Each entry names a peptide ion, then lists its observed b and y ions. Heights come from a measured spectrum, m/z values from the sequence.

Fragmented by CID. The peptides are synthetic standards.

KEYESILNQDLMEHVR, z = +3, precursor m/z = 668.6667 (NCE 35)
mass_to_charge: 206.127 int: 1 annotation: y3++
mass_to_charge: 258.145 int: 2 annotation: b2
mass_to_charge: 270.648 int: 2 annotation: y4++
mass_to_charge: 274.187 int: 5 annotation: y2
mass_to_charge: 336.168 int: 2 annotation: y5++
mass_to_charge: 375.687 int: 3 annotation: b6++
mass_to_charge: 392.710 int: 17 annotation: y6++
mass_to_charge: 411.246 int: 17 annotation: y3
mass_to_charge: 421.208 int: 4 annotation: b3
mass_to_charge: 432.229 int: 2 annotation: b7++
mass_to_charge: 450.224 int: 8 annotation: y7++
mass_to_charge: 489.251 int: 5 annotation: b8++
mass_to_charge: 514.253 int: 9 annotation: y8++
mass_to_charge: 540.289 int: 32 annotation: y4
mass_to_charge: 550.251 int: 7 annotation: b4
mass_to_charge: 553.280 int: 14 annotation: b9++
mass_to_charge: 571.275 int: 24 annotation: y9++
mass_to_charge: 610.793 int: 13 annotation: b10++
mass_to_charge: 627.817 int: 25 annotation: y10++
mass_to_charge: 637.283 int: 22 annotation: b5
mass_to_charge: 671.329 int: 2 annotation: y5
mass_to_charge: 684.359 int: 6 annotation: y11++
mass_to_charge: 727.875 int: 21 annotation: y12++
mass_to_charge: 732.856 int: 9 annotation: b12++
mass_to_charge: 750.367 int: 23 annotation: b6
mass_to_charge: 784.413 int: 28 annotation: y6
mass_to_charge: 792.396 int: 5 annotation: y13++
mass_to_charge: 797.377 int: 6 annotation: b13++
mass_to_charge: 863.451 int: 22 annotation: b7
mass_to_charge: 865.906 int: 15 annotation: b14++
mass_to_charge: 873.928 int: 35 annotation: y14++
mass_to_charge: 899.440 int: 25 annotation: y7
mass_to_charge: 915.441 int: 14 annotation: b15++
mass_to_charge: 938.449 int: 100 annotation: y15++
mass_to_charge: 977.494 int: 5 annotation: b8
mass_to_charge: 1027.499 int: 7 annotation: y8
mass_to_charge: 1105.552 int: 2 annotation: b9
mass_to_charge: 1141.542 int: 8 annotation: y9
mass_to_charge: 1220.579 int: 8 annotation: b10
mass_to_charge: 1254.626 int: 2 annotation: y10
mass_to_charge: 1333.663 int: 1 annotation: b11

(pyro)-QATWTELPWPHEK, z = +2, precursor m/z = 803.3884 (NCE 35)
mass_to_charge: 276.155 int: 2 annotation: y2
mass_to_charge: 284.124 int: 4 annotation: b3
mass_to_charge: 397.203 int: 1 annotation: y6++
mass_to_charge: 413.214 int: 4 annotation: y3
mass_to_charge: 453.745 int: 3 annotation: y7++
mass_to_charge: 470.203 int: 19 annotation: b4
mass_to_charge: 510.267 int: 54 annotation: y4
mass_to_charge: 518.267 int: 1 annotation: y8++
mass_to_charge: 568.790 int: 2 annotation: y9++
mass_to_charge: 571.251 int: 12 annotation: b5
mass_to_charge: 661.830 int: 7 annotation: y10++
mass_to_charge: 665.814 int: 2 annotation: b11++
mass_to_charge: 696.346 int: 8 annotation: y5
mass_to_charge: 700.294 int: 14 annotation: b6
mass_to_charge: 712.354 int: 5 annotation: y11++
mass_to_charge: 730.336 int: 2 annotation: b12++
mass_to_charge: 747.872 int: 1 annotation: y12++
mass_to_charge: 793.399 int: 100 annotation: y6
mass_to_charge: 813.378 int: 13 annotation: b7
mass_to_charge: 906.483 int: 40 annotation: y7
mass_to_charge: 910.430 int: 3 annotation: b8
mass_to_charge: 1035.526 int: 23 annotation: y8
mass_to_charge: 1096.510 int: 5 annotation: b9
mass_to_charge: 1136.573 int: 20 annotation: y9
mass_to_charge: 1330.621 int: 4 annotation: b11
mass_to_charge: 1459.664 int: 5 annotation: b12

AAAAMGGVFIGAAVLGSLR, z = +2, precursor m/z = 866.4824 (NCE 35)
mass_to_charge: 285.156 int: 2 annotation: b4
mass_to_charge: 288.203 int: 2 annotation: y2
mass_to_charge: 375.235 int: 11 annotation: y3
mass_to_charge: 416.196 int: 5 annotation: b5
mass_to_charge: 432.257 int: 29 annotation: y4
mass_to_charge: 473.218 int: 2 annotation: b6
mass_to_charge: 530.239 int: 4 annotation: b7
mass_to_charge: 545.341 int: 25 annotation: y5
mass_to_charge: 601.866 int: 6 annotation: y12++
mass_to_charge: 629.308 int: 24 annotation: b8
mass_to_charge: 630.377 int: 5 annotation: y13++
mass_to_charge: 644.409 int: 19 annotation: y6
mass_to_charge: 658.888 int: 1 annotation: y14++
mass_to_charge: 715.446 int: 21 annotation: y7
mass_to_charge: 724.408 int: 5 annotation: y15++
mass_to_charge: 759.927 int: 7 annotation: y16++
mass_to_charge: 776.376 int: 23 annotation: b9
mass_to_charge: 786.483 int: 23 annotation: y8
mass_to_charge: 795.445 int: 5 annotation: y17++
mass_to_charge: 830.964 int: 4 annotation: y18++
mass_to_charge: 843.505 int: 100 annotation: y9
mass_to_charge: 889.460 int: 31 annotation: b10
mass_to_charge: 946.482 int: 13 annotation: b11
mass_to_charge: 956.589 int: 33 annotation: y10
mass_to_charge: 1017.519 int: 12 annotation: b12
mass_to_charge: 1088.556 int: 13 annotation: b13
mass_to_charge: 1103.657 int: 67 annotation: y11
mass_to_charge: 1187.624 int: 16 annotation: b14
mass_to_charge: 1202.726 int: 9 annotation: y12
mass_to_charge: 1259.747 int: 11 annotation: y13
mass_to_charge: 1300.708 int: 22 annotation: b15
mass_to_charge: 1316.769 int: 24 annotation: y14
mass_to_charge: 1357.730 int: 13 annotation: b16
mass_to_charge: 1444.762 int: 3 annotation: b17
mass_to_charge: 1447.809 int: 5 annotation: y15
mass_to_charge: 1557.846 int: 1 annotation: b18

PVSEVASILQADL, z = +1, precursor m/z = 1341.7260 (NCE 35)
mass_to_charge: 413.203 int: 4 annotation: b4
mass_to_charge: 512.271 int: 14 annotation: b5
mass_to_charge: 559.309 int: 2 annotation: y5
mass_to_charge: 583.309 int: 34 annotation: b6
mass_to_charge: 670.341 int: 11 annotation: b7
mass_to_charge: 672.393 int: 2 annotation: y6
mass_to_charge: 759.425 int: 4 annotation: y7
mass_to_charge: 783.425 int: 20 annotation: b8
mass_to_charge: 830.462 int: 7 annotation: y8
mass_to_charge: 896.509 int: 35 annotation: b9
mass_to_charge: 929.530 int: 3 annotation: y9
mass_to_charge: 1024.567 int: 43 annotation: b10
mass_to_charge: 1058.573 int: 2 annotation: y10
mass_to_charge: 1095.604 int: 90 annotation: b11
mass_to_charge: 1145.605 int: 4 annotation: y11
mass_to_charge: 1210.631 int: 100 annotation: b12

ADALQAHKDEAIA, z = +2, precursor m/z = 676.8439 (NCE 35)
mass_to_charge: 258.108 int: 5 annotation: b3
mass_to_charge: 371.193 int: 4 annotation: b4
mass_to_charge: 475.738 int: 2 annotation: b9++
mass_to_charge: 491.751 int: 1 annotation: y9++
mass_to_charge: 499.251 int: 3 annotation: b5
mass_to_charge: 540.259 int: 6 annotation: b10++
mass_to_charge: 548.293 int: 2 annotation: y10++
mass_to_charge: 570.288 int: 3 annotation: b6
mass_to_charge: 575.778 int: 42 annotation: b11++
mass_to_charge: 583.812 int: 28 annotation: y11++
mass_to_charge: 632.320 int: 100 annotation: b12++
mass_to_charge: 641.325 int: 4 annotation: y12++
mass_to_charge: 646.341 int: 6 annotation: y6
mass_to_charge: 707.347 int: 4 annotation: b7
mass_to_charge: 783.400 int: 6 annotation: y7
mass_to_charge: 835.442 int: 2 annotation: b8
mass_to_charge: 854.437 int: 6 annotation: y8
mass_to_charge: 950.469 int: 2 annotation: b9
mass_to_charge: 982.495 int: 3 annotation: y9
mass_to_charge: 1079.512 int: 2 annotation: b10
mass_to_charge: 1150.549 int: 4 annotation: b11

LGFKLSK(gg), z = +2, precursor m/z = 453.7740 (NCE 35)
mass_to_charge: 171.113 int: 7 annotation: b2
mass_to_charge: 261.156 int: 20 annotation: y1
mass_to_charge: 295.187 int: 1 annotation: y4++
mass_to_charge: 318.181 int: 4 annotation: b3
mass_to_charge: 348.188 int: 17 annotation: y2
mass_to_charge: 368.721 int: 26 annotation: y5++
mass_to_charge: 397.232 int: 100 annotation: y6++
mass_to_charge: 446.276 int: 6 annotation: b4
mass_to_charge: 461.272 int: 5 annotation: y3
mass_to_charge: 559.360 int: 11 annotation: b5
mass_to_charge: 589.367 int: 13 annotation: y4
mass_to_charge: 646.392 int: 21 annotation: b6
mass_to_charge: 736.435 int: 25 annotation: y5
mass_to_charge: 793.457 int: 24 annotation: y6

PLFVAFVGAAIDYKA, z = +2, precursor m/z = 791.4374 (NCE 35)
mass_to_charge: 358.213 int: 12 annotation: b3
mass_to_charge: 381.213 int: 18 annotation: y3
mass_to_charge: 454.248 int: 4 annotation: y9++
mass_to_charge: 457.281 int: 16 annotation: b4
mass_to_charge: 496.240 int: 25 annotation: y4
mass_to_charge: 527.782 int: 2 annotation: y10++
mass_to_charge: 528.318 int: 21 annotation: b5
mass_to_charge: 563.301 int: 4 annotation: y11++
mass_to_charge: 609.324 int: 23 annotation: y5
mass_to_charge: 612.835 int: 5 annotation: y12++
mass_to_charge: 675.386 int: 36 annotation: b6
mass_to_charge: 680.361 int: 21 annotation: y6
mass_to_charge: 686.369 int: 5 annotation: y13++
mass_to_charge: 742.911 int: 12 annotation: y14++
mass_to_charge: 746.914 int: 69 annotation: b14++
mass_to_charge: 751.398 int: 26 annotation: y7
mass_to_charge: 774.455 int: 100 annotation: b7
mass_to_charge: 808.420 int: 53 annotation: y8
mass_to_charge: 831.476 int: 11 annotation: b8
mass_to_charge: 902.513 int: 18 annotation: b9
mass_to_charge: 907.488 int: 23 annotation: y9
mass_to_charge: 973.551 int: 25 annotation: b10
mass_to_charge: 1054.557 int: 36 annotation: y10
mass_to_charge: 1086.635 int: 29 annotation: b11
mass_to_charge: 1125.594 int: 26 annotation: y11
mass_to_charge: 1201.662 int: 17 annotation: b12
mass_to_charge: 1224.662 int: 11 annotation: y12
mass_to_charge: 1364.725 int: 18 annotation: b13
mass_to_charge: 1371.731 int: 12 annotation: y13

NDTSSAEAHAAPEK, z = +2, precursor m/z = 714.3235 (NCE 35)
mass_to_charge: 230.077 int: 3 annotation: b2
mass_to_charge: 276.155 int: 2 annotation: y2
mass_to_charge: 373.208 int: 34 annotation: y3
mass_to_charge: 418.157 int: 2 annotation: b4
mass_to_charge: 426.714 int: 2 annotation: y8++
mass_to_charge: 444.245 int: 14 annotation: y4
mass_to_charge: 492.704 int: 2 annotation: b10++
mass_to_charge: 515.282 int: 13 annotation: y5
mass_to_charge: 528.223 int: 3 annotation: b11++
mass_to_charge: 549.265 int: 7 annotation: y11++
mass_to_charge: 576.226 int: 4 annotation: b6
mass_to_charge: 599.789 int: 34 annotation: y12++
mass_to_charge: 641.271 int: 7 annotation: b13++
mass_to_charge: 652.341 int: 13 annotation: y6
mass_to_charge: 657.302 int: 9 annotation: y13++
mass_to_charge: 705.269 int: 100 annotation: b7
mass_to_charge: 723.378 int: 14 annotation: y7
mass_to_charge: 776.306 int: 6 annotation: b8
mass_to_charge: 852.421 int: 10 annotation: y8
mass_to_charge: 913.365 int: 11 annotation: b9
mass_to_charge: 923.458 int: 13 annotation: y9
mass_to_charge: 984.402 int: 19 annotation: b10
mass_to_charge: 1010.490 int: 15 annotation: y10
mass_to_charge: 1055.439 int: 41 annotation: b11
mass_to_charge: 1097.522 int: 15 annotation: y11
mass_to_charge: 1152.492 int: 4 annotation: b12
mass_to_charge: 1198.570 int: 5 annotation: y12
mass_to_charge: 1281.534 int: 7 annotation: b13

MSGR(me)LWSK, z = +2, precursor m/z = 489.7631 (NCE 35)
mass_to_charge: 147.113 int: 5 annotation: y1
mass_to_charge: 219.080 int: 4 annotation: b2
mass_to_charge: 234.145 int: 22 annotation: y2
mass_to_charge: 373.194 int: 17 annotation: b6++
mass_to_charge: 380.727 int: 6 annotation: y6++
mass_to_charge: 416.710 int: 7 annotation: b7++
mass_to_charge: 420.224 int: 8 annotation: y3
mass_to_charge: 424.243 int: 27 annotation: y7++
mass_to_charge: 446.218 int: 7 annotation: b4
mass_to_charge: 533.308 int: 4 annotation: y4
mass_to_charge: 559.302 int: 11 annotation: b5
mass_to_charge: 703.425 int: 3 annotation: y5
mass_to_charge: 745.381 int: 100 annotation: b6
mass_to_charge: 760.446 int: 20 annotation: y6
mass_to_charge: 832.413 int: 50 annotation: b7
mass_to_charge: 847.478 int: 27 annotation: y7

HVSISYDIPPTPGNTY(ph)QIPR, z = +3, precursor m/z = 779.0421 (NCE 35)
mass_to_charge: 272.172 int: 2 annotation: y2
mass_to_charge: 506.759 int: 2 annotation: b9++
mass_to_charge: 555.285 int: 1 annotation: b10++
mass_to_charge: 563.258 int: 30 annotation: y9++
mass_to_charge: 605.809 int: 1 annotation: b11++
mass_to_charge: 662.308 int: 3 annotation: y11++
mass_to_charge: 687.346 int: 1 annotation: b6
mass_to_charge: 710.835 int: 100 annotation: y12++
mass_to_charge: 739.867 int: 2 annotation: b14++
mass_to_charge: 756.344 int: 2 annotation: y5
mass_to_charge: 767.377 int: 16 annotation: y13++
mass_to_charge: 802.373 int: 6 annotation: b7
mass_to_charge: 857.392 int: 1 annotation: y6
mass_to_charge: 915.457 int: 85 annotation: b8
mass_to_charge: 949.938 int: 1 annotation: y16++
mass_to_charge: 1012.510 int: 2 annotation: b9
mass_to_charge: 1028.456 int: 3 annotation: y8
mass_to_charge: 1032.477 int: 8 annotation: b18++
mass_to_charge: 1049.996 int: 1 annotation: y18++
mass_to_charge: 1125.509 int: 5 annotation: y9
mass_to_charge: 1210.610 int: 12 annotation: b11
mass_to_charge: 1323.609 int: 2 annotation: y11